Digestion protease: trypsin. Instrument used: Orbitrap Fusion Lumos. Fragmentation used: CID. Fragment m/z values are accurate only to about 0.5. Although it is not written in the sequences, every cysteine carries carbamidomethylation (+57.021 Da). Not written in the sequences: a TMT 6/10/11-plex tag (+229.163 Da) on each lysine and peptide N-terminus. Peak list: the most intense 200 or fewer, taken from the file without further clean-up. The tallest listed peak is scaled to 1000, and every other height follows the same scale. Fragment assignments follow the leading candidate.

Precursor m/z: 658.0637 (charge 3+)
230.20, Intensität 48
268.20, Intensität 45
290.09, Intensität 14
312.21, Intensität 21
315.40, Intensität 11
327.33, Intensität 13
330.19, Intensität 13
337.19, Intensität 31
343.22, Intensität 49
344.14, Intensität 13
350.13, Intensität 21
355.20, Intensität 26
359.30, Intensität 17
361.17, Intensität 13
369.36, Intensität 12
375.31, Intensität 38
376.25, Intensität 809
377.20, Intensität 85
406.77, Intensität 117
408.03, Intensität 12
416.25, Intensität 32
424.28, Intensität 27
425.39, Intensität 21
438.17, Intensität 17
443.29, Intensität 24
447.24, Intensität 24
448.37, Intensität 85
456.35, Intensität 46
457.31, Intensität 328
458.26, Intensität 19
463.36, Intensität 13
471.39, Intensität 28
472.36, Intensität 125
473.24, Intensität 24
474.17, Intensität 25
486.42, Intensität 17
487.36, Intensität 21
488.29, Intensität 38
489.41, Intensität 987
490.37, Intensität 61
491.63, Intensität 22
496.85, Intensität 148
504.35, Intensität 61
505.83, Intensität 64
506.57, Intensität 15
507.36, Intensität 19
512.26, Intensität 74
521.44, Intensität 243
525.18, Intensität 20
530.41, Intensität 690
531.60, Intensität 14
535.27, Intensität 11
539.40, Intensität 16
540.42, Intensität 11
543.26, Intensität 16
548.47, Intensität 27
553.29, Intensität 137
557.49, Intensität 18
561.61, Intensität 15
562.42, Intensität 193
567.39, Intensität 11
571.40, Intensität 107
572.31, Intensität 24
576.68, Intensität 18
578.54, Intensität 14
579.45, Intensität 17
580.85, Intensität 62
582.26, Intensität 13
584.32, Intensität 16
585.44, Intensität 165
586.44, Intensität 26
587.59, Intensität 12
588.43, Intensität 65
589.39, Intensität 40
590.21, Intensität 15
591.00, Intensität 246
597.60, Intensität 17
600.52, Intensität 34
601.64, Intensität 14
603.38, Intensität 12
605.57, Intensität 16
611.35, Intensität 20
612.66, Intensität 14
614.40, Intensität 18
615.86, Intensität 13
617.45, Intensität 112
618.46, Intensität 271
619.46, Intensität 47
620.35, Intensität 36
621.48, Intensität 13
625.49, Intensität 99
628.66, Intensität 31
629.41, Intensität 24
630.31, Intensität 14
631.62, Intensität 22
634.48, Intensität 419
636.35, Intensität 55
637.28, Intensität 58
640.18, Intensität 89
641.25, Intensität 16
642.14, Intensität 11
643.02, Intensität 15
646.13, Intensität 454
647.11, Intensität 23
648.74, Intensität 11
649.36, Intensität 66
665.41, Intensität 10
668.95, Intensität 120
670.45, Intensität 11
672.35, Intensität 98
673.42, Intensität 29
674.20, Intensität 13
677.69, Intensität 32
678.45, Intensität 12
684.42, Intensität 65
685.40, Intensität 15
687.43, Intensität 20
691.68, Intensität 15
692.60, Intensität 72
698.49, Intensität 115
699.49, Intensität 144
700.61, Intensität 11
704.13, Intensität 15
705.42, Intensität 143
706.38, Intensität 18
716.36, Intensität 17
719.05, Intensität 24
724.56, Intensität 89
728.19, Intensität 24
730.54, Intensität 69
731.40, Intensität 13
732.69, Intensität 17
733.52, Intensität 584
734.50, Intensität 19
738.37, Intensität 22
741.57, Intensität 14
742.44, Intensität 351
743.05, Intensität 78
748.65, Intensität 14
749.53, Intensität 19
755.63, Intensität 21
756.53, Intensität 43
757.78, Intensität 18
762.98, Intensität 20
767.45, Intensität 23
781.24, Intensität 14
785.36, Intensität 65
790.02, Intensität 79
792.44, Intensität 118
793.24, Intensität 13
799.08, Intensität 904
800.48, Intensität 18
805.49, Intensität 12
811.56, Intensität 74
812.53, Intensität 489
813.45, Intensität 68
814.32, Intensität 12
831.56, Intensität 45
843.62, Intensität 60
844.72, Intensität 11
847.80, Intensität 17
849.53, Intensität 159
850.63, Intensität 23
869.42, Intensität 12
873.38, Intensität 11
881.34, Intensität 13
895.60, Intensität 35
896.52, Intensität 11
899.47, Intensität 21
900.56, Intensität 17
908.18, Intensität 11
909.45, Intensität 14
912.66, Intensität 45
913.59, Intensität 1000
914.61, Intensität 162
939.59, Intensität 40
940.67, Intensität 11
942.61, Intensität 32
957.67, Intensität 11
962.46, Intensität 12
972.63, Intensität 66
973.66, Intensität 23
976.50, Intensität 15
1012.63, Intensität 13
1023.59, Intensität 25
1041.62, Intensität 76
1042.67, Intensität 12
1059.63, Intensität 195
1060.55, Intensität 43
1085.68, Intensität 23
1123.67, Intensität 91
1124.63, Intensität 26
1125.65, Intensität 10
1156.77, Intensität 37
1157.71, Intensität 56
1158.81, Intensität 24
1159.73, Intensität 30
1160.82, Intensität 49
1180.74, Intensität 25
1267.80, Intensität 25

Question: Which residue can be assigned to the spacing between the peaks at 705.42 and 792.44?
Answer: Gap 87.02: serine (S), residue mass 87.03.

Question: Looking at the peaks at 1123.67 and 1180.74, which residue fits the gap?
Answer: Gap of 57.07 observed, consistent with residue mass 57.02 for glycine (G).

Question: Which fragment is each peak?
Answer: 376.25 y1, 489.41 y2, 618.46 y3, 705.42 y4, 792.44 y5, 849.53 y6, 1059.63 y8, 530.41 y8^2, 580.85 y9^2, 472.36 b2, 585.44 b3, 699.49 b4, 812.53 b5, 406.77 b5^2, 913.59 b6, 457.31 b6^2, 1123.67 b8, 562.42 b8^2, 1180.74 b9, 591.00 b9^2, 1267.80 b10, 634.48 b10^2, 742.44 b12^2, 799.08 b13^2, 471.39 y2-H2O, 687.43 y4-H2O, 831.56 y6-H2O, 521.44 y8-H2O^2, 895.60 b6-H2O, 496.85 b7-H2O^2, 553.29 b8-H2O^2, 625.49 b10-H2O^2, 668.95 b11-H2O^2, 733.52 b12-H2O^2, 377.20 y1 iso1, 473.24 b2 iso1, 490.37 y2 iso1, 586.44 b3 iso1, 619.46 y3 iso1, 700.61 b4 iso1, 706.38 y4 iso1, 813.45 b5 iso1, 850.63 y6 iso1, 896.52 b6-H2O iso1, 914.61 b6 iso1, 1060.55 y8 iso1, 1124.63 b8 iso1

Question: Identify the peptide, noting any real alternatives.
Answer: EIINITPLGSSELK - 99%

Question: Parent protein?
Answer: IQ calmodulin-binding motif-containing protein 1 (IQCB1, Q15051), residues 34 to 47.

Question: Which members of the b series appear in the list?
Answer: b2, b3, b4, b5, b6, b8, b9, b10, b12 and b13.

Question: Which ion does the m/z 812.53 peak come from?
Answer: The ion at m/z 812.53 is b5, corresponding to the first 5 residues (EIINI), charge 1+.

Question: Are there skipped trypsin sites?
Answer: It has none.